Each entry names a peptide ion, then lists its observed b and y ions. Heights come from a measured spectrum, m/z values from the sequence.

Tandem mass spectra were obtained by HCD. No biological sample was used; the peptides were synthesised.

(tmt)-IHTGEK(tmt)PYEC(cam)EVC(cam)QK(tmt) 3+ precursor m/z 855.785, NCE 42
343.254:100(b1) 376.276:56(y1) 480.313:52(b2) 504.334:24(y2) 562.845:16(b6++) 581.361:14(b3) 638.382:8(b4) 664.365:53(y3) 692.903:4(b8++) 757.424:5(b9++)
763.433:22(y4) 767.425:27(b5) 837.440:5(b10++) 892.476:8(y5) 899.965:3(y10++) 901.961:10(b11++) 992.997:3(y12++) 1043.521:4(y13++) 1052.507:12(y6) 1112.051:4(y14++)
1181.549:6(y7) 1441.665:14(y9)

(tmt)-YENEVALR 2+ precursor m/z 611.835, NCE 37
175.119:53(y1) 288.203:5(y2) 359.240:6(y3) 393.234:14(b1) 458.309:23(y4) 522.276:17(b2) 587.351:4(y5) 636.319:24(b3) 701.394:22(y6) 765.362:100(b4)
830.437:20(y7) 864.430:48(b5) 935.467:54(b6)

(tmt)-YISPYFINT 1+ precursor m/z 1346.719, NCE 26
234.108:2(y2) 393.234:22(b1) 494.261:2(y4) 506.318:46(b2) 593.350:90(b3) 690.402:2(b4) 754.377:26(y6) 841.409:15(y7) 853.466:44(b5) 954.493:3(y8)
1000.534:97(b6) 1113.618:100(b7) 1227.661:53(b8)

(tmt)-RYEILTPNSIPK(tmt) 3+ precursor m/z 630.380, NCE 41
193.639:1(b1++) 237.168:12(y2++) 339.692:26(b3++) 376.276:39(y1) 386.271:4(b1) 396.234:7(b4++) 452.776:10(b5++) 473.328:100(y2) 503.300:8(b6++) 551.827:2(b7++)
608.848:8(b8++) 652.364:3(b9++) 673.445:3(y4) 678.377:5(b3) 787.488:2(y5) 791.461:3(b4) 884.540:2(y6) 904.545:3(b5) 1005.593:3(b6)

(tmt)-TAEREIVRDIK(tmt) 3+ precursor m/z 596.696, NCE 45
331.218:36(b1) 344.203:15(b4++) 376.276:89(y1) 402.255:32(b2) 408.724:12(b5++) 430.282:5(y5++) 465.266:5(b6++) 486.824:13(y6++) 489.360:100(y2) 531.298:39(b3)
551.345:6(y7++) 592.851:15(b8++) 604.387:42(y3) 650.365:14(b9++) 687.399:6(b4) 693.917:5(y9++) 929.525:5(b6)

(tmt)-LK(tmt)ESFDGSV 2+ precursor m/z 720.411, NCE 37
118.086:2(y1) 205.118:5(y2) 343.254:8(b1) 458.797:14(b4++) 532.331:8(b5++) 589.845:100(b6++) 618.355:20(b7++) 661.871:16(b8++) 700.512:1(b2) 829.555:2(b3)
916.587:1(b4) 1097.568:3(y8) 1178.682:2(b6)

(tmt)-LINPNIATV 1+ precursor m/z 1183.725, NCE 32
343.254:52(b1) 456.338:53(b2) 570.381:100(b3) 614.351:9(y6) 667.434:8(b4) 728.394:3(y7) 781.477:44(b5) 894.561:35(b6) 965.598:22(b7) 1066.646:8(b8)

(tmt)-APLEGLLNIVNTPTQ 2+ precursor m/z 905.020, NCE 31
147.076:24(y1) 248.124:23(y2) 301.207:10(b1) 345.177:100(y3) 446.225:16(y4) 511.344:5(b3) 560.267:2(y5) 640.387:10(b4) 659.336:1(y6) 697.408:9(b5)
810.492:19(b6) 923.576:14(b7) 1037.619:22(b8) 1150.703:19(b9) 1249.772:17(b10) 1363.815:8(b11) 1464.862:6(b12)

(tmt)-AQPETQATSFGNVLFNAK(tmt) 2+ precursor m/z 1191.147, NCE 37
301.207:64(b1) 376.276:42(y1) 429.266:100(b2) 447.313:32(y2) 526.319:3(b3) 561.356:29(y3) 655.361:19(b4) 708.424:35(y4) 756.409:13(b5) 821.508:26(y5)
884.468:22(b6) 920.577:7(y6) 928.491:2(y15++) 955.505:14(b7) 1056.552:8(b8) 1091.641:13(y8) 1143.584:6(b9) 1238.709:5(y9) 1325.741:5(y10) 1560.786:4(b13)

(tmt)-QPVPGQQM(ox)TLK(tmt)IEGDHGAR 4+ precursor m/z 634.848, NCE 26
358.229:38(b1) 440.236:15(y4) 455.282:2(b2) 524.950:2(y12+++) 554.350:100(b3) 567.637:8(y13+++) 606.338:15(y9++) 610.323:2(y14+++) 612.285:10(y6) 661.681:45(y16+++)
662.880:12(y10++) 708.424:10(b5) 713.404:25(y11++) 741.327:8(y7) 786.922:20(y12++) 836.483:12(b6) 850.951:12(y13++) 854.411:5(y8) 943.491:2(y15++) 992.018:15(y16++)

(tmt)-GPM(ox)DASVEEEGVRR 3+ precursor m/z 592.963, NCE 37
175.119:41(y1) 244.159:32(y4++) 287.192:11(b1) 308.680:30(y5++) 331.220:3(y2) 373.201:30(y6++) 437.723:5(y7++) 487.257:5(y8++) 530.773:5(y9++) 531.280:8(b3)
566.291:100(y10++) 616.353:5(y5) 623.805:5(y11++) 646.307:22(b4) 717.344:5(b5) 745.395:5(y6) 801.885:5(b13++) 804.376:11(b6) 874.438:5(y7) 903.444:3(b7)

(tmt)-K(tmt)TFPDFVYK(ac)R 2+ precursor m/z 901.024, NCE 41
175.119:57(y1) 345.224:10(y2) 508.288:7(y3) 524.316:100(b5++) 587.428:29(b1) 597.850:13(b6++) 607.356:6(y4) 647.384:6(b7++) 688.476:11(b2) 754.425:67(y5)
835.544:11(b3) 869.452:2(y6) 966.504:8(y7) 1047.624:25(b5) 1113.573:3(y8) 1194.692:5(b6) 1214.620:5(y9) 1626.930:3(b9)

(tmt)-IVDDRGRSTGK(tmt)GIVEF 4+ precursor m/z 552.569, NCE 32
166.086:3(y1) 512.633:8(y12+++) 550.976:100(y13+++) 557.350:40(b3) 672.377:1(b4)

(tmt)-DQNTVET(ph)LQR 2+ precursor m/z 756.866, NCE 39
175.119:100(y1) 303.178:20(y2) 345.197:61(b1) 416.262:30(y3) 473.256:24(b2) 587.299:29(b3) 688.346:54(b4) 787.415:49(b5) 916.457:25(b6)